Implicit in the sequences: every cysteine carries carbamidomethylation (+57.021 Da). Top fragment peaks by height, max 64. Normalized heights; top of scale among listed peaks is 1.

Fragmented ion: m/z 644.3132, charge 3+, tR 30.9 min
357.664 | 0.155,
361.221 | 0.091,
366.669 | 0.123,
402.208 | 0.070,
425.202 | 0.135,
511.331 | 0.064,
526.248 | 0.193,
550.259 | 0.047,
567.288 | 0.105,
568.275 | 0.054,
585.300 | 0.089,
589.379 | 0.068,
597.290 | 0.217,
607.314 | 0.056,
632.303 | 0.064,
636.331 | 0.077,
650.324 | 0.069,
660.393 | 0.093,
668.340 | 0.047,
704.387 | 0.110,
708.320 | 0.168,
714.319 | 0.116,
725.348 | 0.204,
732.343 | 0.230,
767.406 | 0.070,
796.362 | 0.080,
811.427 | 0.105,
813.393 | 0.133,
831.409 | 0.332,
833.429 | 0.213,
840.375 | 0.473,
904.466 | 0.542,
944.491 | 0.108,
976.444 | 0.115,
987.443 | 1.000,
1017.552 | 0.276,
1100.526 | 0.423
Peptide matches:
* EKVNNM[Oxidation]VLFDQATYDK (near certain, 99%)
Share of listed intensity explained: 67%
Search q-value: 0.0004
Measured neutral mass: 1929.918 Da
Order not fixed by the main ion series: E1-N5, Y14-K16
Explained peaks: 425.202 y3, 526.248 y4, 597.290 y5, 725.348 y6, 840.375 y7, 987.443 y8, 1100.526 y9, 585.300 b5, 732.343 b6, 366.669 b6²⁺, 831.409 b7, 944.491 b8, 708.320 y6-NH3, 567.288 b5-H2O, 568.275 b5-NH3, 668.340 b6-CH4SO, 714.319 b6-H2O, 357.664 b6-H2O²⁺, 767.406 b7-CH4SO, 813.393 b7-H2O

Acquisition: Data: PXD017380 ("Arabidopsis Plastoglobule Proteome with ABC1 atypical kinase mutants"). The specimen is from Arabidopsis thaliana. Experimental condition: strain: Col-0; time: 2.5 weeks growth; medium: soil, 16 hour photoperiod. Peptides were produced with trypsin as the protease. The peptides were measured on Q Exactive.